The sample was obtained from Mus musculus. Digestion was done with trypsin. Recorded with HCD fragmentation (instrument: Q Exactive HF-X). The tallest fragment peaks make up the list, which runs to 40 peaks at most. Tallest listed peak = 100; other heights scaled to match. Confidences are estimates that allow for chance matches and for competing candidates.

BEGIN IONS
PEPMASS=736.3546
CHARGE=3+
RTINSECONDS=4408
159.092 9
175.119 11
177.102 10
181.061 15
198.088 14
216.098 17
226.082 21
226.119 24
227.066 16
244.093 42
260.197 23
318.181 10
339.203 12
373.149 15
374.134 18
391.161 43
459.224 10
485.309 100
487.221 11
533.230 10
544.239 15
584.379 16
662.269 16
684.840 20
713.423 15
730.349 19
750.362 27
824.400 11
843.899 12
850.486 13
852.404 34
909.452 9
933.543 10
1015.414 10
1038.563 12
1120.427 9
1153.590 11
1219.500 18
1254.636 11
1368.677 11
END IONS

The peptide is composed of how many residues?
Its length is 19 residues.

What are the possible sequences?
QDFLGFMNTDSTHEVPQLK
Posterior probability: 0.99

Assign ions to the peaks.
260.197 [y2] | 485.309 [y4] | 584.379 [y5] | 713.423 [y6] | 850.486 [y7] | 1038.563 [y9] | 1153.590 [y10] | 1254.636 [y11] | 1368.677 [y12] | 684.840 [y12++] | 750.362 [y13++] | 852.404 [y15++] | 244.093 [b2] | 391.161 [b3] | 843.899 [y15-NH3++] | 226.082 [b2-H2O] | 227.066 [b2-NH3] | 373.149 [b3-H2O] | 374.134 [b3-NH3] | 487.221 [b4-NH3] | 544.239 [b5-NH3] | 216.098 [a2] | 730.349 [prec-H2O+++] | 226.119 [int(PQ)] | 318.181 [int(FLG)] | 339.203 [int(PQL)]